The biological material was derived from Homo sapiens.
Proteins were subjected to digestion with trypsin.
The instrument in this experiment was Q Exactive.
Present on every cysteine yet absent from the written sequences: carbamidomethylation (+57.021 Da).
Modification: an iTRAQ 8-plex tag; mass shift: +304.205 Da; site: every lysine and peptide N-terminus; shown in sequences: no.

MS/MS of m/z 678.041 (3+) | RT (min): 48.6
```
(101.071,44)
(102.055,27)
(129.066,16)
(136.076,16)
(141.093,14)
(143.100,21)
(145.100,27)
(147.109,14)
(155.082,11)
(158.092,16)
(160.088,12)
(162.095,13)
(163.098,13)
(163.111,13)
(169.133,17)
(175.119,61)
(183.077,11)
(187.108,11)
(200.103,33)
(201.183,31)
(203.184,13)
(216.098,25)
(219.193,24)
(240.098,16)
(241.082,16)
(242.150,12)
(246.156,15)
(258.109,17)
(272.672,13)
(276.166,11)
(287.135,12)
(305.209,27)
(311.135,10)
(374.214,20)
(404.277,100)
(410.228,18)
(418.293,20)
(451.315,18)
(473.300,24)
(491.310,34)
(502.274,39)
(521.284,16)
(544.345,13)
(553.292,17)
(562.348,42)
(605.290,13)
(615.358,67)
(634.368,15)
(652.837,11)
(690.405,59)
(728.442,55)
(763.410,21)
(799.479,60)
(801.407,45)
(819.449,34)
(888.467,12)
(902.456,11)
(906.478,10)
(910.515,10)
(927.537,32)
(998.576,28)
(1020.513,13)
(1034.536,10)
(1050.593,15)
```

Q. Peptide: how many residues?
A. The peptide has 16 residues.

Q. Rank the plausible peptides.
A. VSAQESQAQAILQQAR
Match confidence: very strong

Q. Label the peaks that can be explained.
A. y1 at 175.12, y2 at 246.16, y3 at 374.21, y4 at 502.27, y5 at 615.36, y6 at 728.44, y7 at 799.48, y8 at 927.54, y9 at 998.58, b1 at 404.28, b2 at 491.31, b3 at 562.35, b4 at 690.41, b5 at 819.45, b6 at 906.48, b7 at 1034.54, y1-NH3 at 158.09, y8-NH3 at 910.52, b2-H2O at 473.30, b3-H2O at 544.35, b6-H2O at 888.47, int AQ at 200.10, int SQ at 216.10, int QE-H2O at 240.10, int LQ at 242.15, int QE at 258.11, int SAQ at 287.14, Q immonium at 101.07, E immonium at 102.06

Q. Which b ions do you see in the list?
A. b1, b2, b3, b4, b5, b6 and b7.

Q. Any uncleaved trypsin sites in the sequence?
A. No missed cleavages.